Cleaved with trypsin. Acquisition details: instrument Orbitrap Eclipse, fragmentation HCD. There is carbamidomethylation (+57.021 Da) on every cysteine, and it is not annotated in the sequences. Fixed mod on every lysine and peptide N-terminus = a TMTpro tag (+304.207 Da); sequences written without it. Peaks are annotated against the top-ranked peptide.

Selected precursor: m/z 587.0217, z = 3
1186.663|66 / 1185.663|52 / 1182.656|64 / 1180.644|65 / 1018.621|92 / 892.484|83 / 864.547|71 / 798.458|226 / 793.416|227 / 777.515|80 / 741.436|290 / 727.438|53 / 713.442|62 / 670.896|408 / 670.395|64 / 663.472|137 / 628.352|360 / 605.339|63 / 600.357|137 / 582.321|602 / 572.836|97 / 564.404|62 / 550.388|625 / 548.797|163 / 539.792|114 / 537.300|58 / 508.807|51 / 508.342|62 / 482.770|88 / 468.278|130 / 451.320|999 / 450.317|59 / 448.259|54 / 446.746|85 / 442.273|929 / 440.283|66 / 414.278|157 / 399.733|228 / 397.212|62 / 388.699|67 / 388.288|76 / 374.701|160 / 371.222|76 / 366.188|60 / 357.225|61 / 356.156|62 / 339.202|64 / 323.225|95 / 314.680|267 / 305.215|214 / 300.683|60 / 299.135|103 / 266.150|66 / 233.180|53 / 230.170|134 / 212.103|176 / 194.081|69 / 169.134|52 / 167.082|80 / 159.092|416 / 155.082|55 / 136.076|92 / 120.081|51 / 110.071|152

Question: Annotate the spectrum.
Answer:
  451.320 y1 +K
  550.388 y2 +V
  663.472 y3 +L
  777.515 y4 +N
  864.547 y5 +S
  1018.621 y7 +GP
  442.273 b1 +H
  628.352 b2 +W
  314.680 b2²⁺
  741.436 b3 +L
  371.222 b3²⁺
  798.458 b4 +G
  399.733 b4²⁺
  448.259 b5²⁺ +P
  548.797 b7²⁺ +SN
  605.339 b8²⁺ +L
  482.770 b6-H2O²⁺
  539.792 b7-H2O²⁺
  414.278 a1
  600.357 a2
  713.442 a3
  155.082 int(GP)
  299.135 int(PSN)
  356.156 int(GPSN)
  110.071 imm(H)
  159.092 imm(W)
  305.215 cleaved tag

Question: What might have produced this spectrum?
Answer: HWLGPSNLVK, probability 99%

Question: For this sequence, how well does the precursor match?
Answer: The calculated m/z comes out at 587.0219, for an error of -0.3 ppm.